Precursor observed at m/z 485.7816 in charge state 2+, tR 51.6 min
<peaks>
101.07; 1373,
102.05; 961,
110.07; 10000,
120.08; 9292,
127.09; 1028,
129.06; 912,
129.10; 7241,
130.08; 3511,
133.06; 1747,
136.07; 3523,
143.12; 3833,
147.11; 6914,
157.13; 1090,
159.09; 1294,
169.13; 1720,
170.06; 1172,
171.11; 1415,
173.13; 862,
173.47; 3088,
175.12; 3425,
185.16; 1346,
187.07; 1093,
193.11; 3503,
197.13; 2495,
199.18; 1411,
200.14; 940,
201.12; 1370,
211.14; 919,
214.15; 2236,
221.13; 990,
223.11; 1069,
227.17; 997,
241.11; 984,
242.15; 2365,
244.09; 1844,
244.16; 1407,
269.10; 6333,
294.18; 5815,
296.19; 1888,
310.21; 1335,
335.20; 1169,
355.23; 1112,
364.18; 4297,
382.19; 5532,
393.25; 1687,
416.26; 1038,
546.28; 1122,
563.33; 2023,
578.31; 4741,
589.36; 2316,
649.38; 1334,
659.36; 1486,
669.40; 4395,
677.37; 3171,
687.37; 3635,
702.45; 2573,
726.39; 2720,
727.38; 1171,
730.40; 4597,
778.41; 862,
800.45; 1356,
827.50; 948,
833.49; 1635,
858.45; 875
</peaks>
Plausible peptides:
#1 HMLPVVFK: 99%
Error: +1.7 ppm; Share of listed intensity explained: 54%; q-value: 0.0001
Marked peaks: 110.07 Imm-H, 120.08 Imm-F, 129.10 y1-H2O, 130.08 y1-NH3, 147.11 y1, 169.13 internal-PV-CO, 197.13 internal-PV, 211.14 internal-LP, 241.11 a2, 269.10 b2, 294.18 y2, 296.19 internal-PVV, 310.21 internal-LPV, 364.18 b3-H2O, 382.19 b3, 393.25 y3, 578.31 b5, 589.36 y5, 649.38 a6, 659.36 b6-H2O, 677.37 b6, 702.45 y6, 833.49 y7

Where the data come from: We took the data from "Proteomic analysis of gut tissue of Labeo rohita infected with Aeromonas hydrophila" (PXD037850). Sample: Labeo rohita. Experimental condition: material: intestine tissue; treatment: vehicle (PBS injection); time: 48 hours post infection. For digestion, trypsin was used. Tandem mass spectra were obtained on Orbitrap Fusion by means of HCD fragmentation.